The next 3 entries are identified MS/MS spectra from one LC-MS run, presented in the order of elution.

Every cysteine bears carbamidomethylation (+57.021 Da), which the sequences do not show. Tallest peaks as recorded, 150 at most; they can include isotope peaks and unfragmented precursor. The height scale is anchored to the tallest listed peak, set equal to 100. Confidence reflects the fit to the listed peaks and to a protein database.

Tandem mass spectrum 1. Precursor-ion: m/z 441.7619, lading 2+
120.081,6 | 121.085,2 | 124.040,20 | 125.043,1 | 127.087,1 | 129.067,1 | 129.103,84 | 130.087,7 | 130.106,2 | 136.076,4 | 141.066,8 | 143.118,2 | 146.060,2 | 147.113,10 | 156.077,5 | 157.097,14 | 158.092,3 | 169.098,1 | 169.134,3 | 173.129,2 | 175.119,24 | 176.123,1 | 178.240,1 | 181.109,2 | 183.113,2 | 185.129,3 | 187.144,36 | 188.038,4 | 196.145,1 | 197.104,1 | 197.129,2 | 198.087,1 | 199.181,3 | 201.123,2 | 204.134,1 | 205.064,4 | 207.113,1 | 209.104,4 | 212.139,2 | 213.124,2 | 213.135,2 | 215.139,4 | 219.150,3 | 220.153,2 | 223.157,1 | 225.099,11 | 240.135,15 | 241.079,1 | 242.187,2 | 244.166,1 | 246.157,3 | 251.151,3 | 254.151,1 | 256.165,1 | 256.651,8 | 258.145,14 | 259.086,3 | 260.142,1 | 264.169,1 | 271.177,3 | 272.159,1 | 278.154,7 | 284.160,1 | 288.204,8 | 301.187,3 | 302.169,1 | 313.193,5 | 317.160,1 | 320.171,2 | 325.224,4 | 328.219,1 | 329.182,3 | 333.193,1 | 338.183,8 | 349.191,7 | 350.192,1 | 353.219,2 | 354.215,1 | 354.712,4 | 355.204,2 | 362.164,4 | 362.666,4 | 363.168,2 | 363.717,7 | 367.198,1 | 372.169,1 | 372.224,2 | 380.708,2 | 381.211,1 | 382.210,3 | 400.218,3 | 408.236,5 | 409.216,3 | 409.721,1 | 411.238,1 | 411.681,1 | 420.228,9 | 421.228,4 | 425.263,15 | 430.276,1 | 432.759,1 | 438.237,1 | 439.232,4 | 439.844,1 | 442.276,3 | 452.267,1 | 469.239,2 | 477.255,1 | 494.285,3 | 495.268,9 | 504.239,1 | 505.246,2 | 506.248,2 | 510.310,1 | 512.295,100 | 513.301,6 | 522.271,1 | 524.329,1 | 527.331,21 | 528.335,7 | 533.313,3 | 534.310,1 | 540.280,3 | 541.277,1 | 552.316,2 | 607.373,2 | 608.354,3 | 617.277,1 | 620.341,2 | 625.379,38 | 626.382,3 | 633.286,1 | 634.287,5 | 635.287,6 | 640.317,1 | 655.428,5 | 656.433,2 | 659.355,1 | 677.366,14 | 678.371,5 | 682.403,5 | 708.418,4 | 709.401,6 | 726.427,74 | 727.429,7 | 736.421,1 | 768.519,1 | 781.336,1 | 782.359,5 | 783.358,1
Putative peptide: GVTISHLR
Match confidence: 0.99
Other contenders: n/a
Mods: none | Theoretical neutral mass: 881.5083 Da | Precursor error: +1.1 ppm | Backbone bonds with an ion: 6 of 7 | Residues the ladder does not order: G1-V2
Peak assignments: 129.103 is a2, 130.106 is a2 13C, 157.097 is b2, 158.092 is y1-NH3, 173.129 is int(VT-CO), 175.119 is y1, 176.123 is y1 13C, 183.113 is int(VT-H2O), 187.144 is int(TI-CO), 197.104 is int(SH-CO), 197.129 is int(TI-H2O), 201.123 is int(VT), 215.139 is int(TI), 223.157 is int(HL-CO), 225.099 is int(SH), 240.135 is b3-H2O, 251.151 is int(HL), 256.651 is y4++, 258.145 is b3, 271.177 is y2-NH3, 288.204 is y2, 313.193 is y5++, 320.171 is int(ISH-H2O), 338.183 is int(ISH), 353.219 is b4-H2O, 355.204 is y6-NH3++, 363.717 is y6++, 408.236 is y3-NH3, 425.263 is y3, 432.759 is p-H2O++, 439.232 is int(TISH), 494.285 is y4-H2O, 495.268 is y4-NH3, 512.295 is y4, 513.301 is y4 13C, 607.373 is y5-H2O, 608.354 is y5-NH3, 625.379 is y5, 626.382 is y5 13C, 709.401 is y6-NH3, 726.427 is y6, 727.429 is y6 13C

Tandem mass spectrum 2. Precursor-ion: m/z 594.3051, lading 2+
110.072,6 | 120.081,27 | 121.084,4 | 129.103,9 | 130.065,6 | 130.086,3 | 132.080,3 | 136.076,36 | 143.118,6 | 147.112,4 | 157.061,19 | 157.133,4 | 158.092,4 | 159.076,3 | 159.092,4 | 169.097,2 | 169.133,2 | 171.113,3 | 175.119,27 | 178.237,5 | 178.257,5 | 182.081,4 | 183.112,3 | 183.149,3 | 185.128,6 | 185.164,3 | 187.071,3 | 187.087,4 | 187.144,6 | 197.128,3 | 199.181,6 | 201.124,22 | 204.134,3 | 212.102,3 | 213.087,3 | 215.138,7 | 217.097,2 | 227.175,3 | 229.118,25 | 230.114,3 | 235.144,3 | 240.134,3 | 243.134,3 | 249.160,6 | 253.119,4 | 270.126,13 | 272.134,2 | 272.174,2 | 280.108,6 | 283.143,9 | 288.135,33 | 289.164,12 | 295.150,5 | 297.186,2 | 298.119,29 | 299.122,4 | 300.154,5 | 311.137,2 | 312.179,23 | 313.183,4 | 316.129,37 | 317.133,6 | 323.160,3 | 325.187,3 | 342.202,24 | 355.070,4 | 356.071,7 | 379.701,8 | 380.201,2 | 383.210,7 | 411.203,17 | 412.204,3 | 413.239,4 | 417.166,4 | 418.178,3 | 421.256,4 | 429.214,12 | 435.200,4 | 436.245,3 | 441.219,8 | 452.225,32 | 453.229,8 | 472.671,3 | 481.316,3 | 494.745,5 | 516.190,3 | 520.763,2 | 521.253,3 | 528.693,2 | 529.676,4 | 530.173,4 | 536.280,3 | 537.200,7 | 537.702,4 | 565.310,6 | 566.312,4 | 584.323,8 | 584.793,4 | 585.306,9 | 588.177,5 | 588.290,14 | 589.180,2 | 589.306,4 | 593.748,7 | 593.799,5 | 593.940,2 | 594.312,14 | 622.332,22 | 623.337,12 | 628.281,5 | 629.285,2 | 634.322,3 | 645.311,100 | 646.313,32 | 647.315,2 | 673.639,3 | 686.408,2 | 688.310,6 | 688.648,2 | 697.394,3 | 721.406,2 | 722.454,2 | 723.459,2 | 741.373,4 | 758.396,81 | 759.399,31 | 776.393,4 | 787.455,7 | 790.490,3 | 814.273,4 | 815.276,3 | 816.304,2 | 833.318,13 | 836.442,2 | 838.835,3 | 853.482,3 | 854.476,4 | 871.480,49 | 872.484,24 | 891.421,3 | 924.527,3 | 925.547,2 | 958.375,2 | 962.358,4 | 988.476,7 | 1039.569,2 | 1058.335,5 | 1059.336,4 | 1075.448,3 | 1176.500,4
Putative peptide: EWLLGFEHR as its M+1 isotope
Match confidence: 0.99
Other contenders: n/a
Mods: none | Theoretical neutral mass: 1185.5931 Da | Backbone bonds with an ion: 7 of 8 | Residues the ladder does not order: E1-W2
Peak assignments: 110.072 is H immonium, 120.081 is F immonium, 121.084 is F immonium 13C, 143.118 is int(LG-CO), 158.092 is y1-NH3, 159.092 is W immonium, 171.113 is int(LG), 175.119 is y1, 199.181 is int(LL-CO), 227.175 is int(LL), 288.135 is a2, 295.150 is y2-NH3, 298.119 is b2-H2O, 299.122 is b2-H2O 13C, 312.179 is y2, 313.183 is y2 13C, 316.129 is b2, 317.133 is b2 13C, 323.160 is y5++, 379.701 is y6++, 380.201 is y6++ 13C, 411.203 is b3-H2O, 412.204 is b3-H2O 13C, 429.214 is b3, 436.245 is y7++, 441.219 is y3, 588.290 is y4, 628.281 is y5-NH3, 629.285 is y5-NH3 13C, 645.311 is y5, 646.313 is y5 13C, 647.315 is y5 13C2, 741.373 is y6-NH3, 758.396 is y6, 759.399 is y6 13C, 871.480 is y7, 872.484 is y7 13C

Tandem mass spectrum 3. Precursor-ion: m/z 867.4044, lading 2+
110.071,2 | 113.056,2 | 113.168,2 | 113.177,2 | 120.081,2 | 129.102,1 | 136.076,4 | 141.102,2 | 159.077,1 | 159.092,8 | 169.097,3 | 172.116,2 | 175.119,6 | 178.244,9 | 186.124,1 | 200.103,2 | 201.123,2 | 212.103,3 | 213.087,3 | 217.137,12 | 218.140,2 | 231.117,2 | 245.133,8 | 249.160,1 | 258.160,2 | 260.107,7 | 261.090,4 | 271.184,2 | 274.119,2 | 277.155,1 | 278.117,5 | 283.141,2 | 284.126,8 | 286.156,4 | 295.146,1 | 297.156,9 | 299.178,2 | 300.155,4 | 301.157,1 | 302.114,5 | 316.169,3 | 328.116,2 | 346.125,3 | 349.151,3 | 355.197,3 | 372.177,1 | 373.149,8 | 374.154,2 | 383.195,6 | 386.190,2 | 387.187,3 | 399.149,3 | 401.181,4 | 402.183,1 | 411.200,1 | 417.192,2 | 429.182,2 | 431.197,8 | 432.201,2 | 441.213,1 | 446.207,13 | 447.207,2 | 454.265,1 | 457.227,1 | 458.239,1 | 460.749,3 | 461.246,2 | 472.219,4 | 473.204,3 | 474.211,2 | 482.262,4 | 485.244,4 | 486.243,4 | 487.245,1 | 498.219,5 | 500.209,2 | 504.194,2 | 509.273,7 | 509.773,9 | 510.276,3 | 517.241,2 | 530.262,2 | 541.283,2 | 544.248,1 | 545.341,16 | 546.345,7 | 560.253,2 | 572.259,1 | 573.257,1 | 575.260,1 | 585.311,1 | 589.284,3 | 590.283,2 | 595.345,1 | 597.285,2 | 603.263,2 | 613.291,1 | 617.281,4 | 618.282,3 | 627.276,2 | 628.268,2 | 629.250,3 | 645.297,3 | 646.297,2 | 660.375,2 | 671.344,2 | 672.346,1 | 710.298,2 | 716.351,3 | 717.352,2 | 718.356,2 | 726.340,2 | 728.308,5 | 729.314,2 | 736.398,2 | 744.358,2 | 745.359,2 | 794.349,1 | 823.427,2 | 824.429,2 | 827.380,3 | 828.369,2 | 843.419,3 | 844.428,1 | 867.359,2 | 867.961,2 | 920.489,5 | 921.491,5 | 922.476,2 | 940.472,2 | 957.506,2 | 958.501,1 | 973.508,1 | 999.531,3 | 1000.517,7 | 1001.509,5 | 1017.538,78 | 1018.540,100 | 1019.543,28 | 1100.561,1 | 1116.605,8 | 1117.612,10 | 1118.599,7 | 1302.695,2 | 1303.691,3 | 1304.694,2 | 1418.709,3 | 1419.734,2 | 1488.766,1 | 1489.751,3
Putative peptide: TEDPDAVVIYANPAQM
Match confidence: 0.90
Other contenders: n/a
Mods: none | Theoretical neutral mass: 1732.7978 Da | Precursor error: -2.0 ppm | Backbone bonds with an ion: 9 of 15 | Residues the ladder does not order: T1-D3, P4-A6, Y10-A11, Q15-M16
Peak assignments: 136.076 is Y immonium, 213.087 is b2-H2O, 260.107 is y2-H2O, 261.090 is y2-NH3, 278.117 is y2, 328.116 is b3-H2O, 346.125 is b3, 349.151 is y3, 429.182 is y4-NH3, 446.207 is y4, 447.207 is y4 13C, 560.253 is y5, 629.250 is b6, 710.298 is b7-H2O, 728.308 is b7, 729.314 is b7 13C, 794.349 is y7, 827.380 is b8, 940.472 is b9

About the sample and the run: Organism(s): Moorella thermoacetica ATCC 39073. The protease here was trypsin. Fragmentation: HCD; instrument: Orbitrap Fusion Lumos.